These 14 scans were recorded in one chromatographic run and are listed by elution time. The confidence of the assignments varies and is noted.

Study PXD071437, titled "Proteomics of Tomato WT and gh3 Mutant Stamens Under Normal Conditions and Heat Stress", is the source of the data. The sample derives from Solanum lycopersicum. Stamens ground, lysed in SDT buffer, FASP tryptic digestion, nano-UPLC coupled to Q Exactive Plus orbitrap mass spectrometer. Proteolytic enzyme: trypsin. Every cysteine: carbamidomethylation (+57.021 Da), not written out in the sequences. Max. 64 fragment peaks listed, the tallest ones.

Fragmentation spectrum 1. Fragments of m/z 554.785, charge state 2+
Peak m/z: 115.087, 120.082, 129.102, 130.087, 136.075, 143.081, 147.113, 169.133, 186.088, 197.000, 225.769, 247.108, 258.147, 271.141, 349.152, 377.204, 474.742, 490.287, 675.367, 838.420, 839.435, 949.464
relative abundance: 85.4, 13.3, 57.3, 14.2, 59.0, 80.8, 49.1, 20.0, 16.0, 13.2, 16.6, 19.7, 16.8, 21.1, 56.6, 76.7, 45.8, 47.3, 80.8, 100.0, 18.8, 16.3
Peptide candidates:
1) AAQYGQITEK, 0.99
Formula: C48H77N13O17; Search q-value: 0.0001; Precursor neutral mass: 1107.555 Da; Residues the ladder does not order: G5-Q6, T8-E9
Assigned peaks:
115.09,a2+
129.10,y1-H2O+
130.09,y1-NH3+
136.08,immonium Y
143.08,b2+
147.11,y1+
186.09,GQ internal
258.15,y2-H2O+
271.14,b3+
349.15,QYG internal
377.20,y3+
474.74,y8-H2O++
490.29,y4+
675.37,y6+
949.46,y8-NH3+

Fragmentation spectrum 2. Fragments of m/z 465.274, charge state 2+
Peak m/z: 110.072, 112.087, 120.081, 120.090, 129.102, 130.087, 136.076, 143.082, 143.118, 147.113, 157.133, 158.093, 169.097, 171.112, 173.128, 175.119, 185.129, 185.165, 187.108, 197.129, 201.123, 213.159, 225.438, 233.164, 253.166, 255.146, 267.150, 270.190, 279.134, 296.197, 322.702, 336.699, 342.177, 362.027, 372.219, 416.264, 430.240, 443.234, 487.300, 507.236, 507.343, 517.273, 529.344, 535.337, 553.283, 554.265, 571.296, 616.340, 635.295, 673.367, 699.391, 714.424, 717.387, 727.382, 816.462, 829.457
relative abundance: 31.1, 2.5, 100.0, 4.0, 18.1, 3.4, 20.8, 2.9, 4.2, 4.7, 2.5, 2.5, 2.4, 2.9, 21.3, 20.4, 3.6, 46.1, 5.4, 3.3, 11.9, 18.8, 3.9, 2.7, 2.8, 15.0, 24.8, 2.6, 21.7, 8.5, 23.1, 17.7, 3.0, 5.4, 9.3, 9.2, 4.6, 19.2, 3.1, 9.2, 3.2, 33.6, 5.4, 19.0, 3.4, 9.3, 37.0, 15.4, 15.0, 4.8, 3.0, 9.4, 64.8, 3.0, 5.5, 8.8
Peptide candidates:
1) IVTVSASPR, 0.99
Formula: C40H72N12O13; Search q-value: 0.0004; Precursor neutral mass: 928.533 Da; Residues the ladder does not order: A6-P8
Assigned peaks:
112.09,immonium R-NH3
158.09,y1-NH3+
175.12,y1+
185.17,a2+
213.16,b2+
255.15,y2-NH3+
296.20,b3-H2O+
342.18,y3-NH3+
430.24,y4+
517.27,y5+
616.34,y6+
717.39,y7+
816.46,y8+

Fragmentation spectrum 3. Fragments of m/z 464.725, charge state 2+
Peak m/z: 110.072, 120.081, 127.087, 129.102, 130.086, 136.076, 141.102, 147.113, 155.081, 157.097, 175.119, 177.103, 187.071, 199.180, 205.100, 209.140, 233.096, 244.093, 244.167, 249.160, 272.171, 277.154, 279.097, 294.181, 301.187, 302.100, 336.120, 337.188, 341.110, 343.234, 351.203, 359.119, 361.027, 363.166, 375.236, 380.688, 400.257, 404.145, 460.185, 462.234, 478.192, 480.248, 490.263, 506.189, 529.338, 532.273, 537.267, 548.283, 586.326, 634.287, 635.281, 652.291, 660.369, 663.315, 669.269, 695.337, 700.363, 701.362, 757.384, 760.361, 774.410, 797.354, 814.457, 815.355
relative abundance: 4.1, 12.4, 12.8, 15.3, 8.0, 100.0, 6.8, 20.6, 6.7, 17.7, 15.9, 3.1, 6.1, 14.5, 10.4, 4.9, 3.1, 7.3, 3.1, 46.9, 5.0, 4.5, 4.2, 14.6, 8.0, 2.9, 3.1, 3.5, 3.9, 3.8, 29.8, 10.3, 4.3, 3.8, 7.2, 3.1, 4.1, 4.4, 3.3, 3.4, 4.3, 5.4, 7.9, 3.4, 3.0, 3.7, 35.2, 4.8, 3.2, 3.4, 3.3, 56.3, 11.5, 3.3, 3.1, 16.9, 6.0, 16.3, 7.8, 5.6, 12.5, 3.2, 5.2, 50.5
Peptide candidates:
1) IYDGEGFK, 0.99
Formula: C43H61N9O14; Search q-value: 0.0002; Precursor neutral mass: 927.435 Da; Residues the ladder does not order: none
Assigned peaks:
120.08,immonium F
129.10,y1-H2O+
130.09,y1-NH3+
136.08,immonium Y
147.11,y1+
187.07,GE internal
244.09,GEG internal
249.16,a2+
277.15,b2+
279.10,YD internal
294.18,y2+
302.10,DGE internal
336.12,YDG internal
351.20,y3+
359.12,DGEG internal
462.23,y4-H2O+
480.25,y4+
537.27,y5+
634.29,y6-H2O+
652.29,y6+
797.35,y7-H2O+
815.36,y7+

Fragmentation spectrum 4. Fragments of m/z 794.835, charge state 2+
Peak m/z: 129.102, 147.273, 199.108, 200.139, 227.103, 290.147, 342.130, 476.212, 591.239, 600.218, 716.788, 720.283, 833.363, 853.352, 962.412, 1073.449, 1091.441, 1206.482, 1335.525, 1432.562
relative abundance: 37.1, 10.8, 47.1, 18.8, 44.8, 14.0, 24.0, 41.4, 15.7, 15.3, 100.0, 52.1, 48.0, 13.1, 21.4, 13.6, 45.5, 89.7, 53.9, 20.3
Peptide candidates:
1) GVPEDEELEDADRD, 0.99
Formula: C63H97N17O31; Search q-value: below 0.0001; Precursor neutral mass: 1587.655 Da; Residues the ladder does not order: G1-V2, D5-E6, A11-D12, R13-D14
Assigned peaks:
129.10,a2+
199.11,PE-CO internal
227.10,PE internal
290.15,y2+
342.13,PED internal
476.21,y4+
591.24,y5+
600.22,PEDEE internal
716.79,y12++
720.28,y6+
833.36,y7+
962.41,y8+
1073.45,y9-H2O+
1206.48,y10+
1335.53,y11+

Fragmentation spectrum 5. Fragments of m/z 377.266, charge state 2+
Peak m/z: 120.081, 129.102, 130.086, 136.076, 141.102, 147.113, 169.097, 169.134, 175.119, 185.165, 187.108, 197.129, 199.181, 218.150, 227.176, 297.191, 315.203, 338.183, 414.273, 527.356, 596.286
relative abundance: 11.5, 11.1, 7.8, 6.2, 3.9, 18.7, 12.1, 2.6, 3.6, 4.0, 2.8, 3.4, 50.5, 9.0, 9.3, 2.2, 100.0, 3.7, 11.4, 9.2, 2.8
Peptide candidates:
1) LIIVPAK, 0.99
Formula: C37H68N8O8; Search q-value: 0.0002; Precursor neutral mass: 752.517 Da; Residues the ladder does not order: none
Assigned peaks:
129.10,y1-H2O+
130.09,y1-NH3+
141.10,PA-CO internal
147.11,y1+
169.10,PA internal
169.13,VP-CO internal
197.13,VP internal
199.18,a2+
218.15,y2+
227.18,b2+
297.19,y3-H2O+
315.20,y3+
414.27,y4+
527.36,y5+

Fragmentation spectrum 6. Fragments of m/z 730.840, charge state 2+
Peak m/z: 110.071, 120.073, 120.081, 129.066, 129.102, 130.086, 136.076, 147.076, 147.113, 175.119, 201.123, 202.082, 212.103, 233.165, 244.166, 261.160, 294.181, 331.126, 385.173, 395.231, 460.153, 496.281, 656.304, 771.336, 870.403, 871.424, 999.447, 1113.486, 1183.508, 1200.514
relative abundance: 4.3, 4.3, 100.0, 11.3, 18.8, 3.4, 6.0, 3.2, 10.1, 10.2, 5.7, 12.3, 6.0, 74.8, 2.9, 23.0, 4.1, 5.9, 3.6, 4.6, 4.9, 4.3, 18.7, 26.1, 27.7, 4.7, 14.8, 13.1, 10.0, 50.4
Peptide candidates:
1) FLSNEVDCTTFK, 0.99
Formula: C64H97N15O22S; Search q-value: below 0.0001; Precursor neutral mass: 1459.665 Da; Residues the ladder does not order: F1-L2
Assigned peaks:
120.08,immonium F
129.10,y1-H2O+
130.09,y1-NH3+
147.11,y1+
201.12,LS internal
202.08,SN internal
233.17,a2+
261.16,b2+
294.18,y2+
331.13,SNE internal
395.23,y3+
496.28,y4+
656.30,y5+
771.34,y6+
870.40,y7+
999.45,y8+
1113.49,y9+
1200.51,y10+

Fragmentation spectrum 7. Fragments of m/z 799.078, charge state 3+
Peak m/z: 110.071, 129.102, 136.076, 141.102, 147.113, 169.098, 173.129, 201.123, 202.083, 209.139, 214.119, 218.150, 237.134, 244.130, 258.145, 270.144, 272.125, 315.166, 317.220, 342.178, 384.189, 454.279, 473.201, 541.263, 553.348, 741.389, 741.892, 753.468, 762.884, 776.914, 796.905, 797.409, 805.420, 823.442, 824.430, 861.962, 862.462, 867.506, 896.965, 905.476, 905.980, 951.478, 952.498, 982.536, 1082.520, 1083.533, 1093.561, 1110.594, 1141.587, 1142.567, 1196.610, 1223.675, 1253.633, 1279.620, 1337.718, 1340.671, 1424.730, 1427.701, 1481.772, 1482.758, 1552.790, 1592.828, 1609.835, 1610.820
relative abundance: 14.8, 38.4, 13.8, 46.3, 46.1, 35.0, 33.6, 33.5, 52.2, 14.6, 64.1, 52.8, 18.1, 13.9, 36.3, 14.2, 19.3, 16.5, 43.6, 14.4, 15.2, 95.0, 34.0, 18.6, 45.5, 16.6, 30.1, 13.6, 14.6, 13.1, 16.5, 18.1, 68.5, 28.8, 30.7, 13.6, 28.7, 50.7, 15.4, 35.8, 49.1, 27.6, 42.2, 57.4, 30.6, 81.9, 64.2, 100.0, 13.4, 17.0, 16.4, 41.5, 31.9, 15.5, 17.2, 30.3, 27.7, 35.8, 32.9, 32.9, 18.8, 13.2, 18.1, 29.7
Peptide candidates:
1) GDVNSISIGAGSNIQDNSLVHVAK, 0.99
Formula: C100H167N31O37; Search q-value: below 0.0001; Precursor neutral mass: 2394.212 Da; Residues the ladder does not order: G1-V3, N4-S5, G11-S12, S18-L19
Assigned peaks:
110.07,immonium H
129.10,y1-H2O+
147.11,y1+
201.12,y2-NH3+
202.08,NS internal
209.14,VH-CO internal
214.12,VN internal
218.15,y2+
237.13,VH internal
244.13,a3+
258.15,SIG internal
272.13,b3+
315.17,NSI internal
317.22,y3+
454.28,y4+
473.20,b5+
553.35,y5+
741.39,y14++
753.47,y7+
776.91,y15++
796.91,y16-NH3++
797.41,y16-NH3++ iso1
805.42,y16++
861.96,y17++
867.51,y8+
896.97,y18-NH3++
905.48,y18++
905.98,y18++ iso1
982.54,y9+
1093.56,y10-NH3+
1110.59,y10+
1223.68,y11+
1337.72,y12+
1481.77,y14+
1609.84,y16+

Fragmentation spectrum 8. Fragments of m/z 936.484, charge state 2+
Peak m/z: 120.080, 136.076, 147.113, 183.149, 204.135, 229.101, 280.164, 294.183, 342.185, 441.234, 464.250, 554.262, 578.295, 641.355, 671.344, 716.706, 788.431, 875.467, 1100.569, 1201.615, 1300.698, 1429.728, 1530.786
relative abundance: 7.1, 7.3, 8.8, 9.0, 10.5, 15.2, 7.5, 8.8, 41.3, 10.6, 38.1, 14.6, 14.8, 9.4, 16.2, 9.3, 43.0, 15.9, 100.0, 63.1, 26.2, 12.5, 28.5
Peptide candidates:
1) MPITEVTPQSPINPYGK, 0.99
Formula: C84H134N20O26S; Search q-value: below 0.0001; Precursor neutral mass: 1870.953 Da; Residues the ladder does not order: M1-P2, P8-Q9, P11-I12, P14-Y15
Assigned peaks:
136.08,immonium Y
147.11,y1+
204.14,y2+
229.10,b2+
342.19,b3+
441.23,PITE internal
464.25,y4+
554.26,b5-H2O+
578.30,y5+
641.36,PITEVT internal
671.34,b6+
788.43,y7+
875.47,y8+
1100.57,y10+
1201.62,y11+
1300.70,y12+
1429.73,y13+
1530.79,y14+

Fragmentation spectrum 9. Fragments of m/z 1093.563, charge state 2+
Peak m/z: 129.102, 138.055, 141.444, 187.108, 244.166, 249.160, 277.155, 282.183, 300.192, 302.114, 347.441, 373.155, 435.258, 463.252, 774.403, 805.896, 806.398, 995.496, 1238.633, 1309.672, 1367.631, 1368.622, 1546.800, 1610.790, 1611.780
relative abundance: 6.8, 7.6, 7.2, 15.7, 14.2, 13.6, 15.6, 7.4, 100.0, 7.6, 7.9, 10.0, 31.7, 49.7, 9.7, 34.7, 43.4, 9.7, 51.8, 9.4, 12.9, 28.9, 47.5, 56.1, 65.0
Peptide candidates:
1) SVLYIPGM[Oxidation]APLNNEDVVNPK, 0.90
Formula: C97H156N24O31S; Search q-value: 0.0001; Precursor neutral mass: 2185.111 Da; Residues the ladder does not order: S1-V2, P6-M8, P10-N18, P19-K20
Assigned peaks:
129.10,y1-H2O+
187.11,b2+
244.17,y2+
249.16,LY-CO internal
277.16,LY internal
282.18,b3-H2O+
300.19,b3+
302.11,PGM[Oxidation] internal
373.16,PGM[Oxidation]A internal
435.26,a4+
463.25,b4+
805.90,y15++
806.40,y15++ iso1
1238.63,y11+
1309.67,y12+
1610.79,y15+
1611.78,y15+ iso1

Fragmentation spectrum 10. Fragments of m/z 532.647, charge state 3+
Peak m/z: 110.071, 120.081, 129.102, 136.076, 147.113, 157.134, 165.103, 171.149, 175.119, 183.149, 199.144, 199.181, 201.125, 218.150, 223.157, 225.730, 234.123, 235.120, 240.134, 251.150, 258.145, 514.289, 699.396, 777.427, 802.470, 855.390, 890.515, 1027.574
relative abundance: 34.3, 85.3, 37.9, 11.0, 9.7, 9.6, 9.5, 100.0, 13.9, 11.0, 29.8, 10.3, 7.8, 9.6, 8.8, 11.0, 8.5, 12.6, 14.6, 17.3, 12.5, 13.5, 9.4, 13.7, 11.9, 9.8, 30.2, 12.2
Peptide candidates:
1) VVASVLHLGNLQFAK, 0.90
Formula: C74H122N20O19; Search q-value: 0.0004; Precursor neutral mass: 1594.919 Da; Residues the ladder does not order: A3-L6, G9-F13
Assigned peaks:
110.07,immonium H
120.08,immonium F
129.10,y1-H2O+
147.11,y1+
171.15,a2+
199.14,b2+
201.13,y2-NH3+
218.15,y2+
223.16,LH-CO internal
240.13,VAS-H2O internal
251.15,LH internal
258.15,VAS internal
514.29,y9++
699.40,y13++
777.43,y7+
890.52,y8+
1027.57,y9+

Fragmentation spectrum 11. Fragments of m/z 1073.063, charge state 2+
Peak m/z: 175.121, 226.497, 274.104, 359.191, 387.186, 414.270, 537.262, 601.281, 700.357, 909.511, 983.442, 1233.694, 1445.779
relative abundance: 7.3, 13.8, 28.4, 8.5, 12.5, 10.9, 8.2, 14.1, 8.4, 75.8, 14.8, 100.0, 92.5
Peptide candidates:
1) TGDIVDVPDPNIPPLQDLAR, 0.90
Formula: C94H153N25O32; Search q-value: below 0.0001; Precursor neutral mass: 2144.111 Da; Residues the ladder does not order: T1-D3, V5-D6, P8-D9, P10-I12, P13-A19
Assigned peaks:
175.12,y1+
274.10,b3+
359.19,a4+
387.19,b4+
601.28,b6+
700.36,b7+
909.51,y8+
1233.69,y11+
1445.78,y13+

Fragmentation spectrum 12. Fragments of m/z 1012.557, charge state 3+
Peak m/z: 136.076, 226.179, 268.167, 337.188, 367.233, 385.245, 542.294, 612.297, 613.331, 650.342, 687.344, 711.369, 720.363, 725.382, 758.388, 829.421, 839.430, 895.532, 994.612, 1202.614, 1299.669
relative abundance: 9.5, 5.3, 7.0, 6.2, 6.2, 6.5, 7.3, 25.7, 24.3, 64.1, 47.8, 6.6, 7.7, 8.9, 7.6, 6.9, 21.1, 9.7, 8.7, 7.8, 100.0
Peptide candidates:
1) LSIALGGSTIVPVASEQLPPYLAAPEWQK, 0.60
Precursor neutral mass: 3034.649 Da
Assigned peaks:
136.08,immonium Y
268.17,PVA internal
367.23,b4-H2O+
385.25,b4+
542.29,PPYLA internal
612.30,PVASEQ internal
613.33,PPYLAA internal
650.34,y11++
687.34,y5+
758.39,y6+
829.42,y7+
895.53,b10-H2O+
994.61,b11-H2O+
1202.61,y10+
1299.67,y11+

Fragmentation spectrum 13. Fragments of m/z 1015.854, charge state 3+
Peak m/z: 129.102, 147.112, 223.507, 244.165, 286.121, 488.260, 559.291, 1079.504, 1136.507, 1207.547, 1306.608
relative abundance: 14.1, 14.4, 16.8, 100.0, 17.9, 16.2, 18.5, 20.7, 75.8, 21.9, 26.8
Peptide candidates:
1) ATMLAAQSIQLGINEVVVAGGMESMSNVPK, 0.90
Formula: C129H221N35O43S3; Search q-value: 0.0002; Precursor neutral mass: 3044.540 Da; Residues the ladder does not order: A1-A5, Q7-V17, G21-V28
Assigned peaks:
129.10,y1-H2O+
147.11,y1+
244.17,y2+
286.12,b3-H2O+
488.26,b5+
559.29,b6+
1079.50,y10+
1136.51,y11+
1207.55,y12+
1306.61,y13+

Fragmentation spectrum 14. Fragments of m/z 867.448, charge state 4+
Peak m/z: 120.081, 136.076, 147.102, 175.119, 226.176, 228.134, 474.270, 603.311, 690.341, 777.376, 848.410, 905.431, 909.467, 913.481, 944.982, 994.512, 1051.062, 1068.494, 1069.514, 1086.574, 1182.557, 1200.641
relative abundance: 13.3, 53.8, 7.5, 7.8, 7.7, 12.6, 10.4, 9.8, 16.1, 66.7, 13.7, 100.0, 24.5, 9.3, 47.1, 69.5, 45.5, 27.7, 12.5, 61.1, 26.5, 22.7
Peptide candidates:
1) ILGVHIM[Oxidation]SSNAGELIHEAVLALNYGASSEDIAR, 0.90
Formula: C150H244N42O50S; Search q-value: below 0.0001; Precursor neutral mass: 3465.763 Da; Residues the ladder does not order: I1-E17, D30-A32
Assigned peaks:
136.08,immonium Y
175.12,y1+
228.13,LN internal
474.27,y4+
603.31,y5+
690.34,y6+
777.38,y7+
848.41,y8+
905.43,y9+
909.47,b17++
944.98,b18++
994.51,b19++
1051.06,b20++
1068.49,y10+
1086.57,b21++
1182.56,y11+